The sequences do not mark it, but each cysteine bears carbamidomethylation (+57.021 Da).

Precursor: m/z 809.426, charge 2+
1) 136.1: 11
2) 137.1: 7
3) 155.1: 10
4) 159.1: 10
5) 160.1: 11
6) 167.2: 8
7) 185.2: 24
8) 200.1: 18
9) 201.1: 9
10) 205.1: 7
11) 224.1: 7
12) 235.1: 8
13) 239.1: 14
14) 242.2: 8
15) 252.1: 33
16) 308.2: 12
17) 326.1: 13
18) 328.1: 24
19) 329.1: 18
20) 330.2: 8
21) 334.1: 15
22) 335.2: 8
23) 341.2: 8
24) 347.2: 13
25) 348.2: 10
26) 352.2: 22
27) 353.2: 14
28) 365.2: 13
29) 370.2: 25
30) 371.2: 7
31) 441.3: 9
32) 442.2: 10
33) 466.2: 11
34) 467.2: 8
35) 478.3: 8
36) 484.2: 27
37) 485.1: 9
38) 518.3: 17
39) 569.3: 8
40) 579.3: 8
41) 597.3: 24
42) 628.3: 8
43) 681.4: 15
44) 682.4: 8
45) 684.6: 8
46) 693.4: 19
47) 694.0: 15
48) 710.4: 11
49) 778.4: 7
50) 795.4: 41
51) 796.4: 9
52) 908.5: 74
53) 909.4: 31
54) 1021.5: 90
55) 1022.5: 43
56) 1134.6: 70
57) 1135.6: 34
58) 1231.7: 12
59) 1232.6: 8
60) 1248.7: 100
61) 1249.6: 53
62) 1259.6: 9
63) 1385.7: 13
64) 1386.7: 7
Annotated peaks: 136.1 is Imm-Y | 167.2 is y1-H2O | 185.2 is y1 | 205.1 is a2 | 348.2 is y2 | 352.2 is b3-H2O | 370.2 is b3 | 371.2 is b3 isotope | 466.2 is b4-H2O | 484.2 is b4 | 485.1 is b4 isotope | 518.3 is y4 | 569.3 is a5 | 597.3 is b5 | 681.4 is y5 | 693.4 is b6-NH3 or y11^2+ | 710.4 is b6 | 778.4 is y6-NH3 | 795.4 is y6 | 796.4 is y6 isotope | 908.5 is y7 | 909.4 is y7 isotope | 1021.5 is y8 | 1022.5 is y8 isotope | 1134.6 is y9 | 1135.6 is y9 isotope | 1231.7 is y10-NH3 | 1232.6 is y10-NH3 isotope | 1248.7 is y10 | 1249.6 is y10 isotope | 1385.7 is y11 | 1386.7 is y11 isotope
Best candidate: MTHNLLLNYGLYR(+10) (prob. 0.99)
Chemical formula: C67[13C]6H114N16[15N]4O19S
Precursor neutral mass: 1616.837 Da
Stretches of unproven order: M1-T2, G10-L11

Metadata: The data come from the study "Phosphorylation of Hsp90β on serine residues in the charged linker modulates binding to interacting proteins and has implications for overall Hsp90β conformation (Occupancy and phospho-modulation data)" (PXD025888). The sample comes from Homo sapiens. For these measurements the instrument was Orbitrap Fusion. MS2 resolution: low (0.5 m/z tolerance).